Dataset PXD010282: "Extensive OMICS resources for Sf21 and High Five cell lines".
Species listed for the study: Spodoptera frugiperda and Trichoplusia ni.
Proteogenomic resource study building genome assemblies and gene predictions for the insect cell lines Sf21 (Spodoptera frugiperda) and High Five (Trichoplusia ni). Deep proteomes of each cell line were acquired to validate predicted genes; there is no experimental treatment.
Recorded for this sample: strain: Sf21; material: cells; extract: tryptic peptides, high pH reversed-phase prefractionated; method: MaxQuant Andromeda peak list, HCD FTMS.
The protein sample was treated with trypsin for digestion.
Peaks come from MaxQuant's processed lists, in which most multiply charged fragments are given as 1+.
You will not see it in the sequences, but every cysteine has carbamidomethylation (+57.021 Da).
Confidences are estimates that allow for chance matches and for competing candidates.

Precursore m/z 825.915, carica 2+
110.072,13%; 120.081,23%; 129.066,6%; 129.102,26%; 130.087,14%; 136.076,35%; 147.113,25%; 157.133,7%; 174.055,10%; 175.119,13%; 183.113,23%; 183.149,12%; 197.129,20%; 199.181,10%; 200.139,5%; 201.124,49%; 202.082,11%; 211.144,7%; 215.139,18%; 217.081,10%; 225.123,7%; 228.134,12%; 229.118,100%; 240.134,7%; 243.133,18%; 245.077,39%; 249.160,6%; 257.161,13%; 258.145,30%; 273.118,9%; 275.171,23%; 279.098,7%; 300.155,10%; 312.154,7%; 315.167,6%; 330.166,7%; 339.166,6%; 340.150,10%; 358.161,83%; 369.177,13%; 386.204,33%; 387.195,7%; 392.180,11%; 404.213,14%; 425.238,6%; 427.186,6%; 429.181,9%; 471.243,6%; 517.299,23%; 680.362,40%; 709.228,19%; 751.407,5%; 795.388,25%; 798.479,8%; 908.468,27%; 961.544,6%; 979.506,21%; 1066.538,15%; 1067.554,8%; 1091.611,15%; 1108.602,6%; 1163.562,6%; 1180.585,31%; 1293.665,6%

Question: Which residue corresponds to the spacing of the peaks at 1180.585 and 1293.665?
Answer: The interval measures 113.080 and matches leucine or isoleucine (L/I), residue mass 113.084.

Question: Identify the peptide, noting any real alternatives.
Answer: LDELNSALDYLEQK
Conf.: 0.99

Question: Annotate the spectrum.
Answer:
- y1-H2O, 129.102
- y1-NH3, 130.087
- Y immonium, 136.076
- y1, 147.113
- int LN-CO, 200.139
- a2, 201.124
- int NS, 202.082
- int EL-CO, 215.139
- int DE-CO, 217.081
- int EL-H2O, 225.123
- int LN, 228.134
- b2, 229.118
- int EL, 243.133
- int DE, 245.077
- y2-H2O, 257.161
- y2-NH3, 258.145
- int NSA, 273.118
- y2, 275.171
- int DY, 279.098
- int ALD, 300.155
- int LNS, 315.167
- a3, 330.166
- b3-H2O, 340.150
- b3, 358.161
- y3-H2O, 386.204
- int LDY, 392.180
- y3, 404.213
- b4, 471.243
- y4, 517.299
- y5, 680.362
- y6, 795.388
- y7, 908.468
- y8, 979.506
- y9, 1066.538
- y10-NH3, 1163.562
- y10, 1180.585
- y11, 1293.665

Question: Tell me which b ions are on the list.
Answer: b2, b3 and b4.

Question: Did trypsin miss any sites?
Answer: No missed sites.

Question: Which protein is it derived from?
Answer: SFRICE_008282 (LOC118273681, A0A2H1WYQ0, Spodoptera frugiperda), residues 41 to 54.